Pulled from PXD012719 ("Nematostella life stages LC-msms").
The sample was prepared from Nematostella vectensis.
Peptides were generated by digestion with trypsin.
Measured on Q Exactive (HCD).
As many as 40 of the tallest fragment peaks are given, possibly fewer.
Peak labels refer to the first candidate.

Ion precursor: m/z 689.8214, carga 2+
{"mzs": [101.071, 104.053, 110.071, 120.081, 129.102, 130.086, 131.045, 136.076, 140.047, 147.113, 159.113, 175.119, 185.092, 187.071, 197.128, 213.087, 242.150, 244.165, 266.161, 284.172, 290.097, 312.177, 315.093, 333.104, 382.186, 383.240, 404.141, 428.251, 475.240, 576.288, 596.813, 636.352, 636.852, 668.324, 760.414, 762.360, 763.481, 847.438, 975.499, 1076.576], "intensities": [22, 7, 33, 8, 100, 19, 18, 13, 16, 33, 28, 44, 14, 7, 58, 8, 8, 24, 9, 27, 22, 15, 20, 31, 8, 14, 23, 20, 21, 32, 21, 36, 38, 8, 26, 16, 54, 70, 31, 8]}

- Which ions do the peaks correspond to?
  847.438: y7, 175.119: y1, 110.071: H immonium, 576.288: y4, 975.499: y8, 333.104: b3, 760.414: y6, 404.141: b4, 101.071: Q immonium, 475.240: y3, 315.093: b3-H2O, 131.045: b1, 312.177: y2, 136.076: Y immonium

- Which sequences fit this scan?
  [+43.0058]-SSDAQSALTYHR, probability 85%; or none of these, probability 15%

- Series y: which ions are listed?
  y1, y2, y3, y4, y6, y7 and y8.

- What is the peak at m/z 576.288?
  m/z: 576.288 | Ion: y4 | Description: the last 4 residues (TYHR), charge 1+

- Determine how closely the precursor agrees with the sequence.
  Expected m/z 689.8209; deviation +0.7 ppm.